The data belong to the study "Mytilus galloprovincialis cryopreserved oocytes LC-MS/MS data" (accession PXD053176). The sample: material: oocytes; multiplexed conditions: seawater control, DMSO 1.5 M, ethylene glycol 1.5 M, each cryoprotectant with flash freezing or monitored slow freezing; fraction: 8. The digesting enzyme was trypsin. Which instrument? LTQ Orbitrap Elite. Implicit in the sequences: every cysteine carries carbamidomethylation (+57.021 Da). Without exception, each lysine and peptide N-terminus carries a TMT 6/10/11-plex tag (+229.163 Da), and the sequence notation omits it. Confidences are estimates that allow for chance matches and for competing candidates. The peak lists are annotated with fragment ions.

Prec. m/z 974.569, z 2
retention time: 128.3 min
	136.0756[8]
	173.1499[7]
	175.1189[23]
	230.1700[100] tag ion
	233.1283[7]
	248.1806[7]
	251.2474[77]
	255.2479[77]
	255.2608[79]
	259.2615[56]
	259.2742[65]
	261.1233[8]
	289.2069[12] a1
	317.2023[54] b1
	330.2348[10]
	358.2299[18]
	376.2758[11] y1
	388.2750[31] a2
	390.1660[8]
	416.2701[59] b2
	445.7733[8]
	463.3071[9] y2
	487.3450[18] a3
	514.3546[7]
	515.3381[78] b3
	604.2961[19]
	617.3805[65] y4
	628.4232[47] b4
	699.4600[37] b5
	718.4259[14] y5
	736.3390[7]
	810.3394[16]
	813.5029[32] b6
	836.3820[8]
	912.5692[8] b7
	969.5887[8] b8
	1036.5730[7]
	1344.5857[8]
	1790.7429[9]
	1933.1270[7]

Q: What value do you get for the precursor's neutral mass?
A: M = (m/z − 1.00728) × 2 = 1947.123 Da.

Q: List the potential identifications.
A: SVVIANVGFNTPGSK
Confidence: 0.99

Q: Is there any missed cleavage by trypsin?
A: No, none.